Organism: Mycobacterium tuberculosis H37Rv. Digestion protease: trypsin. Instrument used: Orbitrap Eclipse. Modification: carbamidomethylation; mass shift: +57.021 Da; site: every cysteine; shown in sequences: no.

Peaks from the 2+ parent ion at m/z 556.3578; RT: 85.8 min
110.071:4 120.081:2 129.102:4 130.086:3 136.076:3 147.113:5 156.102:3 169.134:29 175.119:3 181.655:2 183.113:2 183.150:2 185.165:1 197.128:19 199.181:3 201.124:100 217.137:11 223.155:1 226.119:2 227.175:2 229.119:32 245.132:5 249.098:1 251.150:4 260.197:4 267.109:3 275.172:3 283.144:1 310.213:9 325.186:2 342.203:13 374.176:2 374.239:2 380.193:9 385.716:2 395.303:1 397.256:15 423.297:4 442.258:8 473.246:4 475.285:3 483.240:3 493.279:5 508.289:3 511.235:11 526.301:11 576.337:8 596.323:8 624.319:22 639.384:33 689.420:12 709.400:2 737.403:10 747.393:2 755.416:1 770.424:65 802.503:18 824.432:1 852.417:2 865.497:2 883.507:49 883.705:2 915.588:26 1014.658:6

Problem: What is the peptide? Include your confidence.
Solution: PVILLTTVGAK, firm

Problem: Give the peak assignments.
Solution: 129.102 y1-H2O, 130.086 y1-NH3, 147.113 y1, 169.134 a2, 197.128 b2, 201.124 y2-NH3, 275.172 y3, 310.213 b3, 374.239 y4, 395.303 a4, 423.297 b4, 475.285 y5, 576.337 y6, 689.420 y7, 802.503 y8, 915.588 y9, 1014.658 y10

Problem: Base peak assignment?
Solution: m/z 201.124 is assigned as y2-NH3, that is, the last 2 residues (AK), charge 1+ after loss of ammonia.

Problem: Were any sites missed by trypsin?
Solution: None.